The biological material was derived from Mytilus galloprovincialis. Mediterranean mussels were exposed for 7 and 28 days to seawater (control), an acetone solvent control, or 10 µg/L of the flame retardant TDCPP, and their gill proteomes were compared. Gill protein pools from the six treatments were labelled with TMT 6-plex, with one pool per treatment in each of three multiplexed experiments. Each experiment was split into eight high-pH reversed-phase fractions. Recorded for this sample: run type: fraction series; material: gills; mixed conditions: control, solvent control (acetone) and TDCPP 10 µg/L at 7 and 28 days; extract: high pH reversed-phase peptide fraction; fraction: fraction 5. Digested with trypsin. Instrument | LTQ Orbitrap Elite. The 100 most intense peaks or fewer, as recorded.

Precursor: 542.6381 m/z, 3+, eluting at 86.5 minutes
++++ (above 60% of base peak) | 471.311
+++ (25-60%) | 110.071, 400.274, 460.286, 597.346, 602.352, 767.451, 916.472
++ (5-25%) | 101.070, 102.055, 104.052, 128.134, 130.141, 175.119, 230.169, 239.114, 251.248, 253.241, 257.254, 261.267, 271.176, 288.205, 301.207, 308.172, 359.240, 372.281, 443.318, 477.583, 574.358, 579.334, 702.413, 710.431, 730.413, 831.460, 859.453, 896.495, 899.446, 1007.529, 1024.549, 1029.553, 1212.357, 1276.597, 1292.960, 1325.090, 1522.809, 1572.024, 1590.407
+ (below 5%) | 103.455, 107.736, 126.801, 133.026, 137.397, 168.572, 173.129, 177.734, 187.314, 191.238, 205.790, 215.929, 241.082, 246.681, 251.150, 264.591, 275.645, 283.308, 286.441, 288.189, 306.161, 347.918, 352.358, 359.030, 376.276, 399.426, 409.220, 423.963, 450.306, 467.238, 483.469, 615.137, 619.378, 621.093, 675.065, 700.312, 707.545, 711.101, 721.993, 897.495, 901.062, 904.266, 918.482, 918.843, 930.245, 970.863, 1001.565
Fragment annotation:
- b3, 471.311
- imm. H, 110.071
- b4, 602.352
- y4, 460.286
- y5, 597.346
- b2, 400.274
- b7, 916.472
- y7, 767.451
- y8, 896.495
- y1, 175.119
- imm. M, 104.052
- b5, 730.413
- b1, 301.207
- cleaved tag, 230.169
- imm. Q, 101.070
- reporter ion, 130.141
- reporter ion, 128.134
- a4, 574.358
- y9-NH3, 1007.529
- y3, 359.240
- imm. E, 102.055
- a3, 443.318
- y9, 1024.549
- int. HT, 239.114
- a5, 702.413
- b7-NH3, 899.446
- b8, 1029.553
- b6, 859.453
- y2-NH3, 271.176
- a2, 372.281
- a6, 831.460
- int. GLH, 308.172
- y5-H2O, 579.334
- y6, 710.431
- y2, 288.205
- a8, 1001.565
- int. LH, 251.150
- int. GLHT, 409.220
- y8+i, 897.495
Assignment: (tmt)-AVAMQEGLHTAIR (99%)
Formula: C67[13C]4H121N20[15N]O20S
Error: +0.2 ppm
Explained intensity: 71%
Cleavages seen: 12 of 12
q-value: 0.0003
From protein: Formimidoyltransferase-cyclodeaminase (MGAL_10B006279, A0A8B6BG81)
Residues: 476-488